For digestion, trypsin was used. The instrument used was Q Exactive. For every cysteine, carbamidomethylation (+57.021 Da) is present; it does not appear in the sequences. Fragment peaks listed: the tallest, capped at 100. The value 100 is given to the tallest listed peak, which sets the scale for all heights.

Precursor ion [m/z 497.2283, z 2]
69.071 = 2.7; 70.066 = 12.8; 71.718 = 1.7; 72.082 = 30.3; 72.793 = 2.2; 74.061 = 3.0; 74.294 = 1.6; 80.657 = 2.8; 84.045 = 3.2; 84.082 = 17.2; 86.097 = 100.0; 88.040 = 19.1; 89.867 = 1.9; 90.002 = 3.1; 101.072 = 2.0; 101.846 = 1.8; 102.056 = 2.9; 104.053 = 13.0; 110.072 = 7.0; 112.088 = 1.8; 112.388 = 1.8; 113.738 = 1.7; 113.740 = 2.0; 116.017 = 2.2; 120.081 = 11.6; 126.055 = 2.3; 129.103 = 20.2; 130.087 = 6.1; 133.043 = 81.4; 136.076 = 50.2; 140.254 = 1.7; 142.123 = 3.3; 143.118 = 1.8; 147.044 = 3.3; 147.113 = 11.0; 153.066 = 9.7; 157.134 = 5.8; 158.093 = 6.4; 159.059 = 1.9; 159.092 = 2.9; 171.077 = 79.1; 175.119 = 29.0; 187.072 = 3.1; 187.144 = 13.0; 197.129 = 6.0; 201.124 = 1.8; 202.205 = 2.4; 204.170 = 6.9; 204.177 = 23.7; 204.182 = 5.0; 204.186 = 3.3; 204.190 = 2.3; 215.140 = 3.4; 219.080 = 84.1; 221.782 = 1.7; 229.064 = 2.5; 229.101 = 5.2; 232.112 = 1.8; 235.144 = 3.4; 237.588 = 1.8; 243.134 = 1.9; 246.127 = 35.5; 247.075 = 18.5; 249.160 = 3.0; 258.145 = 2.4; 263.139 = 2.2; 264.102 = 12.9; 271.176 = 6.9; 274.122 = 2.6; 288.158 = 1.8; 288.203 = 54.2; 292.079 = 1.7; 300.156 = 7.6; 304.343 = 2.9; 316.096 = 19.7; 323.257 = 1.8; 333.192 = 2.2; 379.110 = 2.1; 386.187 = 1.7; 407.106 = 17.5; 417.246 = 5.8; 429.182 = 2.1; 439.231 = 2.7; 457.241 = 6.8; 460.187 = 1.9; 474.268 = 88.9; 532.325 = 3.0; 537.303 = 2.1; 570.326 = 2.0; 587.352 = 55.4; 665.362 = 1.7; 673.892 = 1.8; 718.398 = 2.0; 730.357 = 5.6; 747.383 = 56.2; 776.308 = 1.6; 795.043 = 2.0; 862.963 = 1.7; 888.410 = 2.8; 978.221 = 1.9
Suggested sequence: DMCIGELR
How sure: 0.99
Modifications: only the fixed ones; Elemental formula: C39H68N12O14S2; Monoisotopic mass: 992.4419 Da; Backbone bonds with an ion: 6 of 7; Observed mass: 992.442 Da
Fragment annotation:
84.045,imm. E-H2O
86.097,imm. L/I
88.040,a1
102.056,imm. E
104.053,imm. M
112.088,imm. R-NH3
133.043,imm. C(cam)
158.093,y1-NH3
175.119,y1
187.072,internal-GE
215.140,internal-EL-CO
219.080,a2
229.064,b2-H2O
243.134,internal-EL
246.127,internal-CI-CO
247.075,b2
271.176,y2-NH3
274.122,internal-CI
288.203,y2
292.079,internal-MC
300.156,internal-IGE
379.110,a3
407.106,b3
417.246,y3
457.241,y4-NH3
460.187,internal-CIGE
474.268,y4
570.326,y5-NH3
587.352,y5
730.357,y6-NH3
747.383,y6